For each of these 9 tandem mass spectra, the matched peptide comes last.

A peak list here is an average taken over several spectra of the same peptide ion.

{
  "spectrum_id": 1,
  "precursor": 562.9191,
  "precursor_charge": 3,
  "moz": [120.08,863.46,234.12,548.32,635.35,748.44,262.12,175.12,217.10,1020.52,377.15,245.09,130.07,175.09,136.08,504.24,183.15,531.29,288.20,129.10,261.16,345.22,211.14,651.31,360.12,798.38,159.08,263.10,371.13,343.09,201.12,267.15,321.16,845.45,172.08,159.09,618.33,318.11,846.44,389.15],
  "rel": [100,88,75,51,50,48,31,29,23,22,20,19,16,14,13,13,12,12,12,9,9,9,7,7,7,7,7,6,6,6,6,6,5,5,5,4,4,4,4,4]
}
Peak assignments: y2 at 261.16, y5 at 504.24, y6 at 651.31, y7 at 798.38, b2 at 159.08, y1-H2O at 129.10, imm(F) at 120.08
Peptide candidates:
  TGAQDGDMIFFGADNK | probable, 90%

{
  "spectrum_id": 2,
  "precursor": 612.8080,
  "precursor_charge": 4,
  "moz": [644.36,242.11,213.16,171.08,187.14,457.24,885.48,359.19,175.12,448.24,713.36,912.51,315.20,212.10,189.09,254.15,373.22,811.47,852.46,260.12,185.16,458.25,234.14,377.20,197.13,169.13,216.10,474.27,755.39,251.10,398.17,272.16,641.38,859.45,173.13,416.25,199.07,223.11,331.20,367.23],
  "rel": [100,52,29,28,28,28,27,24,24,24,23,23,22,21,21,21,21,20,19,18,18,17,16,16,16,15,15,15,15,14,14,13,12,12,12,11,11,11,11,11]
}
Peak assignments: y3 at 377.20, y4 at 448.24, y6 at 644.36, y8 at 859.45, b2 at 189.09, b3 at 260.12, b4 at 359.19, y7-NH3 at 755.39, b2-H2O at 171.08, b3-H2O at 242.11, a4 at 331.20, internal-VAT-H2O at 254.15, internal-VAT at 272.16
Peptide candidates:
  TSAVVEETREAVDTTSQPVATEK | probable, 90%

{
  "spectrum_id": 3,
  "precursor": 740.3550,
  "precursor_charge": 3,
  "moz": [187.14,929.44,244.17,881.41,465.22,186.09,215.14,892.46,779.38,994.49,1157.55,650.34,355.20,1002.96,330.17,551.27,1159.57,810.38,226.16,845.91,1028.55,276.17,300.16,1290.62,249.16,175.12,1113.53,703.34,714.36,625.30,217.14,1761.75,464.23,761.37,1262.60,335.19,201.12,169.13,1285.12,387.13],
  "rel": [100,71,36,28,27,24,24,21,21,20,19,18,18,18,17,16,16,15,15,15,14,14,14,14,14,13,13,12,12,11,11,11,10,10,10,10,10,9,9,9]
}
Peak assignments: y2 at 244.17, y6 at 703.34, y8 at 929.44, y8²⁺ at 465.22, y17²⁺ at 1002.96, b2 at 215.14, b3 at 330.17, b9 at 1028.55, b10 at 1159.57, b11 at 1290.62, y2-H2O at 226.16, y3-H2O at 355.20, a2 at 187.14, internal-GIE at 300.16, internal-PEC[Carbamidomethyl] at 387.13
Peptide candidates:
  TLDIDRVQSMMPEC[Carbamidomethyl]GIEPK | probable, 90%

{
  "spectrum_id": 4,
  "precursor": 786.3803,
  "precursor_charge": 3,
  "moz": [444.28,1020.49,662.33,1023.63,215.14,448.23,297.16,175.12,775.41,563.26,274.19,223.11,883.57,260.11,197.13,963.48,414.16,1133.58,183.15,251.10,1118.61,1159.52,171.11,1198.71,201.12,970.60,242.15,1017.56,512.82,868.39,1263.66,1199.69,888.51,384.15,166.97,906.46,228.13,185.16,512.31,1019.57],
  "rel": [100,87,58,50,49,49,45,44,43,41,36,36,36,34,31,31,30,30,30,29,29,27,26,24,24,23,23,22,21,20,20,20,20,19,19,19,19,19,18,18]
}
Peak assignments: y1 at 175.12, y4 at 448.23, y5 at 563.26, y6 at 662.33, y7 at 775.41, y8 at 906.46, y9 at 963.48, y10 at 1020.49, y11 at 1133.58, b2 at 251.10, b3 at 414.16, a2 at 223.11, internal-LGG at 228.13, internal-PAQ at 297.16
Peptide candidates:
  SYYIN[Deamidated]QGTPAQLGGMLVDMAAR | secure, 98%

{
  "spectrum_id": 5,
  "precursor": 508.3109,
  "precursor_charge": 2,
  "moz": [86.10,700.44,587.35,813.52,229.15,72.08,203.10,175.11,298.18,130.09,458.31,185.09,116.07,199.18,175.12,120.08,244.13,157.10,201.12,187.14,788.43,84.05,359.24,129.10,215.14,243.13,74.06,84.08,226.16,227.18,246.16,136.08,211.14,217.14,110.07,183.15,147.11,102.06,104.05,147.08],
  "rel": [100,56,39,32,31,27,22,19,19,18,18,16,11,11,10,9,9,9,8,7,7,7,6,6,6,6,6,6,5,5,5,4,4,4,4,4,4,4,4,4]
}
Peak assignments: y1 at 175.12, y2 at 246.16, y3 at 359.24, y4 at 458.31, y5 at 587.35, y6 at 700.44, y7 at 813.52, b2 at 203.10, b2-H2O at 185.09, b3-H2O at 298.18, a1 at 74.06, a2 at 175.11, internal-TI-CO at 187.14, internal-IL-CO at 199.18, internal-TI at 215.14, internal-IL at 227.18, internal-LE at 243.13, imm(V) at 72.08, imm(E-H2O) at 84.05, imm(L/I) at 86.10, imm(E) at 102.06
Peptide candidates:
  TTILEVLAR | secure, 99%

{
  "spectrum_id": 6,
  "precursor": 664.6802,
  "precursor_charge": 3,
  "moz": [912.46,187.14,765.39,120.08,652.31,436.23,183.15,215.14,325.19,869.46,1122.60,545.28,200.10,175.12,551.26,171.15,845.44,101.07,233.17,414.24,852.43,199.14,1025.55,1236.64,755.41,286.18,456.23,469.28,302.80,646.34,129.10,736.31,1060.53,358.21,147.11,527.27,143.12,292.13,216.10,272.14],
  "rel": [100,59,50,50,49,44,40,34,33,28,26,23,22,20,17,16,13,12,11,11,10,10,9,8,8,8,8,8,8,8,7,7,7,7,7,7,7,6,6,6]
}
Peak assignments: y1 at 175.12, y3 at 436.23, y4 at 551.26, y5 at 652.31, y6 at 765.39, y7 at 912.46, y8 at 1025.55, y9 at 1122.60, b2 at 215.14, b3 at 286.18, b4 at 414.24, b5 at 545.28, b7 at 755.41, y2-NH3 at 272.14, b5-H2O at 527.27, b8-H2O at 852.43, a2 at 187.14, internal-AQ at 200.10, internal-PLF at 358.21, imm(Q) at 101.07, imm(F) at 120.08
Peptide candidates:
  TLAQMPIN[Deamidated]PLFITDFNR | secure, 99%

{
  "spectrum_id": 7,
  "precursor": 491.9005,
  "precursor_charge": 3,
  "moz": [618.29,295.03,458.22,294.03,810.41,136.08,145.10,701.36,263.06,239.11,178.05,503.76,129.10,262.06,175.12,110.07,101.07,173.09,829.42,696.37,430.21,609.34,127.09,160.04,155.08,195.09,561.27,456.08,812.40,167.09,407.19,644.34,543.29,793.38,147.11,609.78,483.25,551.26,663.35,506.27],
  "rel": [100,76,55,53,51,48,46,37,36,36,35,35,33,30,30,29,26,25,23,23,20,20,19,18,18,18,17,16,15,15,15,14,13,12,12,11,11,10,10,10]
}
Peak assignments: y1 at 175.12, y7²⁺ at 503.76, y8²⁺ at 561.27, y9²⁺ at 618.29, y10³⁺ at 458.22, b2 at 239.11, y5-NH3 at 663.35, y9-NH3²⁺ at 609.78, internal-YSVR at 506.27, imm(H) at 110.07, imm(Y) at 136.08
Peptide candidates:
  THNDYYYSVRR | probable, 90%

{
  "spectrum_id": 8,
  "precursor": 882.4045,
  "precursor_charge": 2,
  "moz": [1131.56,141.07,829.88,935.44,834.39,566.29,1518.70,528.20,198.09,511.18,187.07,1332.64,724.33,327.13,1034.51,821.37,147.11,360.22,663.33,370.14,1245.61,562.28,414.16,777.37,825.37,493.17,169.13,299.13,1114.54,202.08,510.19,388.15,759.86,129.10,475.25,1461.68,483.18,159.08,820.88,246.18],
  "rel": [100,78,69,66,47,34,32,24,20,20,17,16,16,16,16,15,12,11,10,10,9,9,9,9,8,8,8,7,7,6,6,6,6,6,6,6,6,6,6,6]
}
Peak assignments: y1 at 147.11, y2 at 246.18, y3 at 360.22, y4 at 475.25, y5 at 562.28, y1-H2O at 129.10
Peptide candidates:
  THVVDAGNTC[Carbamidomethyl]FSDNVK | probable, 90%

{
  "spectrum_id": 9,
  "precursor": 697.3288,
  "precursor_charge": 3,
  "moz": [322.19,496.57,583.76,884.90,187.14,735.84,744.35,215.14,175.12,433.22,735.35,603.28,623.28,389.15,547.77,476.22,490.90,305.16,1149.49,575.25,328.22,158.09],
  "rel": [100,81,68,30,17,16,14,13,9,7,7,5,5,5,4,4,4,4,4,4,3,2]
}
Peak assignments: y1 at 175.12, y2 at 322.19, y5 at 623.28, y8²⁺ at 476.22, y13²⁺ at 744.35, b2 at 215.14, b3 at 328.22, b5 at 603.28, b16²⁺ at 884.90, y1-NH3 at 158.09, y2-NH3 at 305.16, y13-H2O²⁺ at 735.35, y13-NH3²⁺ at 735.84, a2 at 187.14, internal-LC[Carbamidomethyl]D at 389.15
Peptide candidates:
  TLLC[Carbamidomethyl]DPPRADRGDEGDFR | probable, 90%

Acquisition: Species: Escherichia coli. Acquired with HCD fragmentation.